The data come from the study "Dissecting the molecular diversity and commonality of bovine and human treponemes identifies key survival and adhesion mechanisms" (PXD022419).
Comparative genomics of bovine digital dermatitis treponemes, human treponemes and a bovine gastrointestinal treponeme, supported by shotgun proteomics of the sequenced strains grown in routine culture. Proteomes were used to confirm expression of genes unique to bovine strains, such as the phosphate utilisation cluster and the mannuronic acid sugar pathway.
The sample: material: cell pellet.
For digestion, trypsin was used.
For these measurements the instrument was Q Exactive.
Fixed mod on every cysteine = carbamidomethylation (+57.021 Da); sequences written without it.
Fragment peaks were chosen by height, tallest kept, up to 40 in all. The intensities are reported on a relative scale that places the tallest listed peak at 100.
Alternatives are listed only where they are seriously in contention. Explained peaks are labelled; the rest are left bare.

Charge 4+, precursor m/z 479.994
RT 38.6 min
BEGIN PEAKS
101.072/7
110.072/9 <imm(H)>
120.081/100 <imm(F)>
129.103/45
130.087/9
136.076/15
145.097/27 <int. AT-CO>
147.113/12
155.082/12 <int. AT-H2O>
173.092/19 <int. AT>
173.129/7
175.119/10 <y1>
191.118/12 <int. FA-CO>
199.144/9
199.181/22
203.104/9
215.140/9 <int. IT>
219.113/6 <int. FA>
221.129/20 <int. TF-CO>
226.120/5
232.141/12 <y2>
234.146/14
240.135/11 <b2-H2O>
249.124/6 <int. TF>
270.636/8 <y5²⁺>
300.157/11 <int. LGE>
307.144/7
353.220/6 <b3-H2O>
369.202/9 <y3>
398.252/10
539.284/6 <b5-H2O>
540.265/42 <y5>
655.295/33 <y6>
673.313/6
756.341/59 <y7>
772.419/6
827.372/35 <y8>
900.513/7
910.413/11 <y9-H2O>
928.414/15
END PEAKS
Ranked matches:
1) EKLGEITFATATDGNHGR (90%)
Formula: C81H129N25O29
Intensity explained: 70%
Bond coverage: 7 of 17
Protein match: Diaminopropionate ammonia-lyase (ygeX, A0A0B7GRS5)
Position in protein: 109-126
Order taken from the database: E1-T10, G14-N15